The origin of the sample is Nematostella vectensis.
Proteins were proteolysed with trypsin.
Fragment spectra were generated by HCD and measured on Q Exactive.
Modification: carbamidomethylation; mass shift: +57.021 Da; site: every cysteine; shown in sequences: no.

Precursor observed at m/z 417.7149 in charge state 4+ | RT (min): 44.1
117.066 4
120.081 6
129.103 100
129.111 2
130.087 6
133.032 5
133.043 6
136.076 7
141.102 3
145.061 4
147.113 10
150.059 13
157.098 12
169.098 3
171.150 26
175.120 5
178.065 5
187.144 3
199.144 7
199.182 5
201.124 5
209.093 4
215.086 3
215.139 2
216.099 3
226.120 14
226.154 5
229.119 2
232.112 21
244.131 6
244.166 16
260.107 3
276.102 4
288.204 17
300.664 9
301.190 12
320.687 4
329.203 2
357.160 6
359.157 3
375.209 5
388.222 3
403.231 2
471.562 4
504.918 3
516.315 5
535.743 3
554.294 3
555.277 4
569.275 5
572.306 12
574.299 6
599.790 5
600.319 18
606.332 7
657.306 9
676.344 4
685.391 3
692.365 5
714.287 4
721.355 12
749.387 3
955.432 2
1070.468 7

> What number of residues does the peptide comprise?
15 residues.

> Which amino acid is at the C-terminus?
Lysine [K].

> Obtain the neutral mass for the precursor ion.
1666.830 Da, where the mass equals 4 times (m/z − 1.00728).

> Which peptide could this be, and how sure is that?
{"GVVVDKDMSHPQMPK": "secure"}

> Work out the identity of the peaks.
147.113 y_1 | 244.166 y_2 | 375.209 y_3 | 600.319 y_5 | 300.664 y_5++ | 535.743 y_9++ | 599.790 y_10++ | 657.306 y_11++ | 471.562 y_12+++ | 157.098 b_2 | 130.087 y_1-NH3 | 226.154 y_2-H2O | 129.103 a_2 | 171.150 internal VV-CO | 199.144 internal VV | 226.120 internal PQ | 232.112 internal QM-CO | 244.131 internal DK | 260.107 internal QM | 357.160 internal PQM | 359.157 internal DKD